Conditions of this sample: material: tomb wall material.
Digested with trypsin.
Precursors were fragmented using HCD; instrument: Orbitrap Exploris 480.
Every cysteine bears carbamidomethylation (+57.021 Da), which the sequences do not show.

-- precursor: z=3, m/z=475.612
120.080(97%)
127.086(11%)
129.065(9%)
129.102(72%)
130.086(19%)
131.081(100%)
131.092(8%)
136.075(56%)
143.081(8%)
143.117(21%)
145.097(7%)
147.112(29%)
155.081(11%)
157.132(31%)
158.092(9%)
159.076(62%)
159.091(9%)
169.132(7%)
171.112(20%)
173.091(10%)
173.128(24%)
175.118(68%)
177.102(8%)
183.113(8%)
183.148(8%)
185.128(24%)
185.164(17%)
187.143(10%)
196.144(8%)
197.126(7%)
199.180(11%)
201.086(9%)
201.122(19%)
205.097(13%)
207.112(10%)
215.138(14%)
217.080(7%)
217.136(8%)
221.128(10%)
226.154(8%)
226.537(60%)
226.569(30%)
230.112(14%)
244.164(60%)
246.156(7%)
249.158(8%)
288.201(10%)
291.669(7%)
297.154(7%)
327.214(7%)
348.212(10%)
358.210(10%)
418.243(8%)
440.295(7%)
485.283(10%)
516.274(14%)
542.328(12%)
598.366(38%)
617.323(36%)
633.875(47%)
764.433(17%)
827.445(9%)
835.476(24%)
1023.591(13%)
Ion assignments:
a2: 131.081
y1-H2O: 129.102
b2: 159.076
y2: 244.164
y12(2+): 633.875
b6: 598.366
y6: 617.323
y1: 147.112
y1-NH3: 130.086
y5: 516.274
b3: 230.112
b5: 485.283
b7(2+): 348.212
y4-H2O(2+): 221.128
y3: 358.210
y2-H2O: 226.154
AVRI internal: 440.295
AVR internal: 327.214
Plausible peptides:
1. SAAVRIPITGTNPK - secure, 99%
PTMs: none
Theoretical neutral mass: 1423.8147 Da
Explained intensity: 41%
Bond coverage: 10 of 13
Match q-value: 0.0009
Residues the ladder does not order: S1-A2, V4-R5, G10-T11